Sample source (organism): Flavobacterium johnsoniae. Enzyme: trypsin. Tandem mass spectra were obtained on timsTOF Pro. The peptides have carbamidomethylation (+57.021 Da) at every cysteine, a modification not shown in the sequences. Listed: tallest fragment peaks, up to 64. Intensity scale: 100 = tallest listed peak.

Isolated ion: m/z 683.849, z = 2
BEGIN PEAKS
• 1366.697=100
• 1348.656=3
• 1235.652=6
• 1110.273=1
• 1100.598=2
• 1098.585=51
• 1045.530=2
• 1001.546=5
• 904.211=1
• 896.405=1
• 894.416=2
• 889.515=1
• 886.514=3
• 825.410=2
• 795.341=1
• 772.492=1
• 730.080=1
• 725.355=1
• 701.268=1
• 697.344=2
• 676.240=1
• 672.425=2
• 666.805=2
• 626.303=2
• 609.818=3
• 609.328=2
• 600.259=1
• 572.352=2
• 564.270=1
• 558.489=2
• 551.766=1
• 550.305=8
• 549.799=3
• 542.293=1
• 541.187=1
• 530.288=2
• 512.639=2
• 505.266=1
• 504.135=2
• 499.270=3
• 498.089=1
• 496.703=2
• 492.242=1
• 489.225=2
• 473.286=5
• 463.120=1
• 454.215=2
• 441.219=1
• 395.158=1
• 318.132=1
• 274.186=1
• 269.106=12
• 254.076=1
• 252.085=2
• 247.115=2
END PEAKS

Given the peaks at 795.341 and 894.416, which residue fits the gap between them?
That is a gap of 99.075, so it matches valine (V) (residue mass 99.068).

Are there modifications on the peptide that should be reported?
No reportable modification.

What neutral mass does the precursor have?
It is 1365.683 Da, since (m/z − 1.00728) × 2 gives that value.

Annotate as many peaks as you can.
274.186 = y2 +VR, 473.286 = y4 +AQ, 572.352 = y5 +V, 886.514 = y8 +NTV, 1001.546 = y9 +D, 1098.585 = y10 +P, 549.799 = y10 2+, 1235.652 = y11 +H, 269.106 = b2 +MH, 795.341 = b7, 894.416 = b8 +V, 609.328 = y11-H2O 2+, 609.818 = y11-NH3 2+, 1366.697 = p

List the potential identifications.
MHPDNTVVAQVR
Reliability: 99%
Competing matches: none found